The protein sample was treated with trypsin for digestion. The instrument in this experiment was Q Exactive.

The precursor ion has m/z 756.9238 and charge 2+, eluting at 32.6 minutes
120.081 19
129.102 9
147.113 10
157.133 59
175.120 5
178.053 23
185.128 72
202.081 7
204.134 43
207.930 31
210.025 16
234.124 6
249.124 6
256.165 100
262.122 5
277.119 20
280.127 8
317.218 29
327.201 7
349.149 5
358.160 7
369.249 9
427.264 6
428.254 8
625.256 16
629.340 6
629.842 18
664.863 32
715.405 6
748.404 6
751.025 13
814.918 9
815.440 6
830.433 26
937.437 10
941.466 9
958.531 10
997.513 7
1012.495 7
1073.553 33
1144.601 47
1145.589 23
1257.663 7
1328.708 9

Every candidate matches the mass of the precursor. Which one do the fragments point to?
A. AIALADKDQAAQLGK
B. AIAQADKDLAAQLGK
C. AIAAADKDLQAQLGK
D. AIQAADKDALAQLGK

A, sequence AIALADKDQAAQLGK. b and y ions matched in the spectrum: 16 for A, 10 for B, 11 for C and 7 for D.

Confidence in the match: confident
Peak identities:
147.113	y1
204.134	y2
317.218	y3
715.405	y7
830.433	y8
958.531	y9
1073.553	y10
1144.601	y11
1257.663	y12
629.340	y12 2+
1328.708	y13
664.863	y13 2+
185.128	b2
256.165	b3
369.249	b4
997.513	b10
129.102	y1-H2O
427.264	y4-H2O
428.254	y4-NH3
157.133	a2
748.404	precursor-NH3 2+